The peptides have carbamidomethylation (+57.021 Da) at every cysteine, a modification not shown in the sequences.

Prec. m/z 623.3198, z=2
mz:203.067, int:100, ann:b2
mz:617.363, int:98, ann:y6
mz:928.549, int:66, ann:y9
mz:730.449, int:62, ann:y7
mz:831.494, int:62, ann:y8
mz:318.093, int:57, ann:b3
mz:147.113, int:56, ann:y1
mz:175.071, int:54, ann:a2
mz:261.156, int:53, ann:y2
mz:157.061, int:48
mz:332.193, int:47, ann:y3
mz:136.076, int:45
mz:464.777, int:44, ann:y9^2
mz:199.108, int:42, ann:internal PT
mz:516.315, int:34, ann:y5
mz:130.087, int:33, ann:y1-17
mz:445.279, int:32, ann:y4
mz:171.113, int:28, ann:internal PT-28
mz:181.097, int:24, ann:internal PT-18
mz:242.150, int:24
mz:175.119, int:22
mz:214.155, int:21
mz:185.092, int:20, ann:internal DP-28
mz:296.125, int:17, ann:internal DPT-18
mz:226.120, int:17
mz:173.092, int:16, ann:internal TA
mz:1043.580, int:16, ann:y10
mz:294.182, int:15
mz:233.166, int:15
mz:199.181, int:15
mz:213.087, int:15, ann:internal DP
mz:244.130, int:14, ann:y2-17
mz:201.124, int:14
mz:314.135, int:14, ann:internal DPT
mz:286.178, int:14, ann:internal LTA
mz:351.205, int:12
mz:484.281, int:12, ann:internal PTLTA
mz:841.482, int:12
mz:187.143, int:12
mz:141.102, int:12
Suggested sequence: SDDPTLTALANK
Chance of being right: 0.99
Other contenders: -
Precursor mass error: +0.2 ppm; Share of listed intensity explained: 78%; Backbone bonds with an ion: 10 of 11; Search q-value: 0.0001

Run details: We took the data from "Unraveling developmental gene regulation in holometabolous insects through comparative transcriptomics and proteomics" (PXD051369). Sample: Bombyx mori. Conditions of this sample: material: whole animal; time: egg, freshly laid (white); stage: egg. Digestion enzyme: trypsin. Instrument: Orbitrap Exploris 480 (fragmentation by HCD).